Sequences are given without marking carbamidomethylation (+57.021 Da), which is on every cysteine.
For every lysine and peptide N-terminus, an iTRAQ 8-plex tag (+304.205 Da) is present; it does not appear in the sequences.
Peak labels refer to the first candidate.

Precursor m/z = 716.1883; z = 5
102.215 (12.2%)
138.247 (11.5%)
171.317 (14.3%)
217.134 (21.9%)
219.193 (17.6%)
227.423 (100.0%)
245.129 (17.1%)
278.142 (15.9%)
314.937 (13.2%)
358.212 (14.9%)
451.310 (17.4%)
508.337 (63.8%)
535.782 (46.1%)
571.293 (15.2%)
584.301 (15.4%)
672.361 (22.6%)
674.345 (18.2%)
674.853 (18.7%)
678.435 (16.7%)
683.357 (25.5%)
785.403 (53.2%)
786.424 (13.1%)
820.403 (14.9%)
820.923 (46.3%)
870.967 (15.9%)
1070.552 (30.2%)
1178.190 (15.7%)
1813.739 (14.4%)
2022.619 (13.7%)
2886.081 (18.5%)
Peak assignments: 451.310 [y(1) +K] | 508.337 [y(2) +G] | 678.435 [y(4) +GL] | 672.361 [b(3) +ETH] | 1070.552 [b(7)] | 535.782 [b(7)^2] | 584.301 [b(8)^2 +P] | 683.357 [b(10)^2 +PT] | 785.403 [b(12)^2 +FG] | 820.923 [b(13)^2 +A] | 674.345 [b(10)-H2O^2] | 217.134 [internal PF-CO] | 245.129 [internal PF] | 358.212 [internal PFL] | 674.853 [b(10)-H2O^2 isotope]
Peptide call: ETHPGPFPPTFGAVAPFLADLDTTDGLGK 0.90
Chemical formula: C151[13C]14H250N38[15N]2O48
Share of listed intensity explained: 58%
Cleavages seen: 9 of 28
Residues whose order the peaks leave open: E1-H3, P4-F7, P9-T10, F11-G12, V14-D25, G26-L27

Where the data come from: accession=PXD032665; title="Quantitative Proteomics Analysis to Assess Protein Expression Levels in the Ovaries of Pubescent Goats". The biological source of the sample is Capra hircus. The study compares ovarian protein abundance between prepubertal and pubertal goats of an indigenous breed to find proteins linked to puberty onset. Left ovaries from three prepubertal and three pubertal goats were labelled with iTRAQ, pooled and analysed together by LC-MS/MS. Digestion protease: trypsin. MS used: Q Exactive HF.